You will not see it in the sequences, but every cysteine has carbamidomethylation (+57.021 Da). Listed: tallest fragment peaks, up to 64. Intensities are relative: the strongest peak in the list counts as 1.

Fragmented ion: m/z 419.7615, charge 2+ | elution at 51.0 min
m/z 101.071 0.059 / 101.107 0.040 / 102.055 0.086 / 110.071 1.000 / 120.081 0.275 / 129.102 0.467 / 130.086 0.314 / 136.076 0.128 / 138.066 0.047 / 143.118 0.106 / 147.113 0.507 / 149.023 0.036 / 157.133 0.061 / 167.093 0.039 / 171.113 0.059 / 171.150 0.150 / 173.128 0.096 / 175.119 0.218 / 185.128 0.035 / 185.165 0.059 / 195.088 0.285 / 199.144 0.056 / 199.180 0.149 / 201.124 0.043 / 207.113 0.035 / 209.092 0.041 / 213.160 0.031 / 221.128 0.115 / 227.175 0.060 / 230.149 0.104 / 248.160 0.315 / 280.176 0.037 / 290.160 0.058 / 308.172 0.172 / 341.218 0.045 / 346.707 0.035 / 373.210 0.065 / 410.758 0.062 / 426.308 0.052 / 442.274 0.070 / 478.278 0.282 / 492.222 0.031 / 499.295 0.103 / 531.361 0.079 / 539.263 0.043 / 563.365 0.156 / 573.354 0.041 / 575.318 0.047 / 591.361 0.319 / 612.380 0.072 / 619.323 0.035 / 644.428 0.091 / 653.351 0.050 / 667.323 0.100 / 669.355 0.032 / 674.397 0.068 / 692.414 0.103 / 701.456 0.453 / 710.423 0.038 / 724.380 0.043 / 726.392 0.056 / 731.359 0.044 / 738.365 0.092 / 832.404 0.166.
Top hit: HGILGLTK - 95%
Elemental formula: C38H67N11O10 | Theoretical neutral mass: 837.5072 Da | Precursor mass error: +1.4 ppm | Explained intensity: 66% | Backbone bonds with an ion: 6 of 7 | Order not shown by the fragments: L4-G5
Labelled peaks:
m/z 101.107: imm. K
m/z 110.071: imm. H
m/z 129.102: y1-H2O
m/z 130.086: y1-NH3
m/z 143.118: int(GI-CO)
m/z 147.113: y1
m/z 167.093: a2
m/z 171.113: int(GI)
m/z 195.088: b2
m/z 199.180: int(IL-CO)
m/z 201.124: y4-NH3++
m/z 227.175: int(IL)
m/z 230.149: y2-H2O
m/z 248.160: y2
m/z 280.176: a3
m/z 290.160: b3-H2O
m/z 308.172: b3
m/z 341.218: int(GILG)
m/z 346.707: b7++
m/z 410.758: precursor-H2O++
m/z 478.278: b5
m/z 563.365: a6
m/z 573.354: b6-H2O
m/z 591.361: b6
m/z 644.428: y6
m/z 674.397: b7-H2O
m/z 692.414: b7
m/z 701.456: y7

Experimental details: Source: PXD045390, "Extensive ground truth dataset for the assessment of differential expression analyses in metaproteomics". The protease here was trypsin. Instrument: Orbitrap Exploris 480, HCD.